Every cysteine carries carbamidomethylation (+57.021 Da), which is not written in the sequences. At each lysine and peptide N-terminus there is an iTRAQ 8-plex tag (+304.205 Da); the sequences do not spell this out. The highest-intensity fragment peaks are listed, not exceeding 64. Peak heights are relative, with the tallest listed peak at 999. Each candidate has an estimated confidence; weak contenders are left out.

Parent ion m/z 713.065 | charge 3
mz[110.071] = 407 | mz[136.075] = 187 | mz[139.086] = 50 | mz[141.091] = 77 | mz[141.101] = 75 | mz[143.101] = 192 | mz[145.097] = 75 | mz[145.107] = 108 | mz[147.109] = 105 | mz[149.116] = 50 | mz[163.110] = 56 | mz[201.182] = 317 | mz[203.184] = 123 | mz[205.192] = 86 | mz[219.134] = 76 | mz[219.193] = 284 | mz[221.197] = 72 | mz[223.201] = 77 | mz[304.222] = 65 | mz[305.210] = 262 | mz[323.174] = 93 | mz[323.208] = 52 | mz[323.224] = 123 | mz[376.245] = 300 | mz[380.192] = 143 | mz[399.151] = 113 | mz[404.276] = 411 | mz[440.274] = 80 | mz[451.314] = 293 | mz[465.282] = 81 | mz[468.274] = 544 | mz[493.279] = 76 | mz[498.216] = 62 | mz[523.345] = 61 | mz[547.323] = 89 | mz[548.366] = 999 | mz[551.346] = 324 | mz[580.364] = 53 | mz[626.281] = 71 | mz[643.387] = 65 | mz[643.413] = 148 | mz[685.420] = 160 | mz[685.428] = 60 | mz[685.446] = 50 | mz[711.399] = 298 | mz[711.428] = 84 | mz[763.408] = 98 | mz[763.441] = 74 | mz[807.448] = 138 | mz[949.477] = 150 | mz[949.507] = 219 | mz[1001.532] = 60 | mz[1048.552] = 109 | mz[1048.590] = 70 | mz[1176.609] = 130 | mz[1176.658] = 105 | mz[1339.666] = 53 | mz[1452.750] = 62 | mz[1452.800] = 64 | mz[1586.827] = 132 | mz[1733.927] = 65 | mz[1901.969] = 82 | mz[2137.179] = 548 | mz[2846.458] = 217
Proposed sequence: VFPN[Deamidated]GEVQYLHPK (high)
Molecular formula: C86[13C]14H153N23[15N]2O26
Explained intensity: 44%
Cleavages seen: 10 of 12
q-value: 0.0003
Observed mass: 2136.173 Da
Residues whose order the peaks leave open: P3-N4, G5-E6
Fragment annotation:
mz[110.071] = 407 Imm-H | mz[136.075] = 187 Imm-Y | mz[139.086] = 50 none | mz[141.091] = 77 none | mz[141.101] = 75 none | mz[143.101] = 192 none | mz[145.097] = 75 none | mz[145.107] = 108 none | mz[147.109] = 105 none | mz[149.116] = 50 none | mz[163.110] = 56 none | mz[201.182] = 317 none | mz[203.184] = 123 none | mz[205.192] = 86 none | mz[219.134] = 76 none | mz[219.193] = 284 none | mz[221.197] = 72 none | mz[223.201] = 77 none | mz[304.222] = 65 none | mz[305.210] = 262 cleaved tag | mz[323.174] = 93 none | mz[323.208] = 52 none | mz[323.224] = 123 none | mz[376.245] = 300 none | mz[380.192] = 143 none | mz[399.151] = 113 none | mz[404.276] = 411 b1+ | mz[440.274] = 80 none | mz[451.314] = 293 y1+ | mz[465.282] = 81 none | mz[468.274] = 544 none | mz[493.279] = 76 none | mz[498.216] = 62 internal PN[Deamidated]GEV | mz[523.345] = 61 a2+ | mz[547.323] = 89 none | mz[548.366] = 999 y2+ | mz[551.346] = 324 b2+ | mz[580.364] = 53 none | mz[626.281] = 71 none | mz[643.387] = 65 none | mz[643.413] = 148 none | mz[685.420] = 160 none | mz[685.428] = 60 y3+ | mz[685.446] = 50 none | mz[711.399] = 298 none | mz[711.428] = 84 none | mz[763.408] = 98 b4+ | mz[763.441] = 74 none | mz[807.448] = 138 none | mz[949.477] = 150 b6+ | mz[949.507] = 219 none | mz[1001.532] = 60 none | mz[1048.552] = 109 b7+ | mz[1048.590] = 70 none | mz[1176.609] = 130 b8+ | mz[1176.658] = 105 none | mz[1339.666] = 53 b9+ | mz[1452.750] = 62 b10+ | mz[1452.800] = 64 none | mz[1586.827] = 132 y11+ | mz[1733.927] = 65 y12+ | mz[1901.969] = 82 none | mz[2137.179] = 548 p+ | mz[2846.458] = 217 none

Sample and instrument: Derived from Arachis hypogaea. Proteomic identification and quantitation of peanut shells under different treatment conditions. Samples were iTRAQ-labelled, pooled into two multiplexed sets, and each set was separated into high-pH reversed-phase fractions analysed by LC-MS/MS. Sample details: run type: fraction series; material: shell; extract: high-pH reversed-phase peptide fraction; itraq channels: mixed treatment conditions. The protein sample was treated with trypsin for digestion. Mass spectrometer: TripleTOF 5600.